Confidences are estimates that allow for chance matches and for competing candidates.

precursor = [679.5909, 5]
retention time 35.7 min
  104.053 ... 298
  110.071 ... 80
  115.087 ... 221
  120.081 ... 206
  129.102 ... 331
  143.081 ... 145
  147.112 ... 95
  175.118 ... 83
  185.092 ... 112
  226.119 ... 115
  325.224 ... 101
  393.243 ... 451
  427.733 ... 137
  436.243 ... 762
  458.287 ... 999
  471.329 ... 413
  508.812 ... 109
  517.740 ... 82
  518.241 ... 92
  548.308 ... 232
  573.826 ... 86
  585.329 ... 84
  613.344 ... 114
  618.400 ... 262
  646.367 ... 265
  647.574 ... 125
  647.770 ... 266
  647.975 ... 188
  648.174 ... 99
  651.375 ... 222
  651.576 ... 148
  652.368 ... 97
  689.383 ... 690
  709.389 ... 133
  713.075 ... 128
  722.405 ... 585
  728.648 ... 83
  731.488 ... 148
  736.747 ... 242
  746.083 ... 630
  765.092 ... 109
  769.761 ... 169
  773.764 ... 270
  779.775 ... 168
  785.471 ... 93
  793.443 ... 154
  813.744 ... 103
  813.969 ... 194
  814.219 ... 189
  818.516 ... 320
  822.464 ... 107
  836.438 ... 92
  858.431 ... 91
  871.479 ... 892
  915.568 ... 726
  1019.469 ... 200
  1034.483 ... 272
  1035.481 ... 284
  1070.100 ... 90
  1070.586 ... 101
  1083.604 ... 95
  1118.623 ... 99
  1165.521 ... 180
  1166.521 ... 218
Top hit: AAPPAHRVQLYLQLGGLHGLDVATPSLFPVKK 90%
Calculated monoisotopic mass: 3392.9085 Da; Error: +2.8 ppm; Intensity explained: 38%; Bond coverage: 11 of 31; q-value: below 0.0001; From protein: Lipid A biosynthesis acyltransferase (Amuc_1541, B2ULH5); Position in protein: 428-459; Species: Akkermansia muciniphila; Neutral mass: 3392.918 Da
Fragment assignments: y1 at 147.112; y4 at 471.329; y5 at 618.400; y6 at 731.488; y7 at 818.516; y8 at 915.568; y8 2+ at 458.287; y9 2+ at 508.812; y12 2+ at 651.375; b2 at 143.081; b21 3+ at 736.747; b22 3+ at 769.761; b23 3+ at 793.443; y1-H2O at 129.102; a2 at 115.087; internal PVK at 325.224; internal PAHRVQ at 689.383; imm. H at 110.071; imm. F at 120.081
Probably mixed in: MPFKAVEACGMPQTAWLR, charge 3, m/z 679.34; its peaks: y1 at 175.118; y5 at 646.367; y7 at 871.479; b10 at 1034.483; b11 at 1165.521

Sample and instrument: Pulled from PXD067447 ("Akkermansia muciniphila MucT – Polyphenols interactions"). Biological source: Akkermansia muciniphila ATCC BAA-835. Experimental condition: strain: MucT (ATCC BAA-835); material: cells; medium: basal medium; treatment: vehicle control; time: 21 h. Digestion: trypsin. Instrument: Orbitrap Exploris 480 (fragmentation by HCD).